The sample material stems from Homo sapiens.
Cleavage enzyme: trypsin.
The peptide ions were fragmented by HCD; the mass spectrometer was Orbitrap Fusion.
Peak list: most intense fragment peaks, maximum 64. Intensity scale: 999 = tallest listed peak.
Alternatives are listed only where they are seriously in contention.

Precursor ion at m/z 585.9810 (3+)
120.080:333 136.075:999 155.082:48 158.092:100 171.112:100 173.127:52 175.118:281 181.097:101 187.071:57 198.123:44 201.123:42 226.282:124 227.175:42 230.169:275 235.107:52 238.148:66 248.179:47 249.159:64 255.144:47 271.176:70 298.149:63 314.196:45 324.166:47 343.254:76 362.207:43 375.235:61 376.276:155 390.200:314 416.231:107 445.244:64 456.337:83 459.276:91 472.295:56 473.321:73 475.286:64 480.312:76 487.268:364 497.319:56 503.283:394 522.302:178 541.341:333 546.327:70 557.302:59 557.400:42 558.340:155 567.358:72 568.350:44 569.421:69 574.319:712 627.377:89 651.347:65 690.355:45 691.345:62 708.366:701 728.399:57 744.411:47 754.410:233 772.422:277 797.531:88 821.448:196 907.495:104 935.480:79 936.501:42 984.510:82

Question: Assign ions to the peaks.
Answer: y(1) at 175.118 | y(3) at 375.235 | y(4) at 522.302 | y(5) at 651.347 | y(6) at 708.366 | y(7) at 821.448 | y(8) at 984.510 | b(1) at 390.200 | b(2) at 503.283 | b(3) at 574.319 | b(5) at 772.422 | b(6) at 935.480 | y(1)-NH3 at 158.092 | y(2)-NH3 at 271.176 | y(6)-H2O at 690.355 | y(6)-NH3 at 691.345 | b(5)-H2O at 754.410 | a(1) at 362.207 | a(2) at 475.286 | a(3) at 546.327 | internal LG at 171.112 | internal SL-CO at 173.127 | internal GE at 187.071 | internal SL at 201.123 | internal FS at 235.107 | immonium F at 120.080 | immonium Y at 136.075 | intact tag at 230.169

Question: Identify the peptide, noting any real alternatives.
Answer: (tmt)-C(cam)LAPTYLGEFSLR
P(correct): 0.99
Not ruled out: none in contention

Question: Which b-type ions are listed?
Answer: b1, b2, b3, b5 and b6.